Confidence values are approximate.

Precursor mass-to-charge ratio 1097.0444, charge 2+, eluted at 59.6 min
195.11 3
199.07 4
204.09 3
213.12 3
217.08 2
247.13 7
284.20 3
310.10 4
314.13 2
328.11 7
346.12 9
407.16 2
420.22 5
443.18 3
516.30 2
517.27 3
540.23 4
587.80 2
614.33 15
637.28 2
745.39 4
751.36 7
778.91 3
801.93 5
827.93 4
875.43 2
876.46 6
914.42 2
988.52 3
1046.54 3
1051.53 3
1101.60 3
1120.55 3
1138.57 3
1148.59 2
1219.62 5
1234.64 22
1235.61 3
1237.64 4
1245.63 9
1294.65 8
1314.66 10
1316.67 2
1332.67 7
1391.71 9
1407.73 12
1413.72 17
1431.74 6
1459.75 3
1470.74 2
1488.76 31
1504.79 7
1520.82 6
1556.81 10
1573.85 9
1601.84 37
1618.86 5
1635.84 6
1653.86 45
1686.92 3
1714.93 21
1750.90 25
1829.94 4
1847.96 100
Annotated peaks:
247.13 → y2
516.30 → y5
1234.64 → y12
1459.75 → y14
1556.81 → y15
778.91 → y15^2
1653.86 → y16
1750.90 → y17
1847.96 → y18
217.08 → b2
346.12 → b3
443.18 → b4
540.23 → b5
637.28 → b6
1635.84 → y16-H2O
1829.94 → y18-H2O
199.07 → b2-H2O
328.11 → b3-H2O
751.36 → b14-H2O^2
195.11 → internal PP
284.20 → internal GLL
314.13 → internal SEP
420.22 → internal PPPQ
517.27 → internal PPPPQ
614.33 → internal PPPPPQ
Putative IDs:
1. [Acetyl]-SSEPPPPPQPPTHQASVGLLD (0.90)
Mods: acetylation on the N-terminus
Formula: C97H149N25O33
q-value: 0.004
Taxon: Homo sapiens
Precursor neutral mass: 2192.074 Da

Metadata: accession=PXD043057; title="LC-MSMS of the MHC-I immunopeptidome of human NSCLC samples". Taxonomy: Homo sapiens. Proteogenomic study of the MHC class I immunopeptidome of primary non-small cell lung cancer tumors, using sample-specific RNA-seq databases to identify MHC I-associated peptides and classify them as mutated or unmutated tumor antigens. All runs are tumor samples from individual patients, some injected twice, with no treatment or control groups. Experimental condition: material: lung tumor tissue; clinical group: non-small cell lung carcinoma; extract: MHC class I immunoprecipitation (W6/32), eluted peptides. Proteolytic digestion was not part of the sample preparation. Instrument: orbitrap.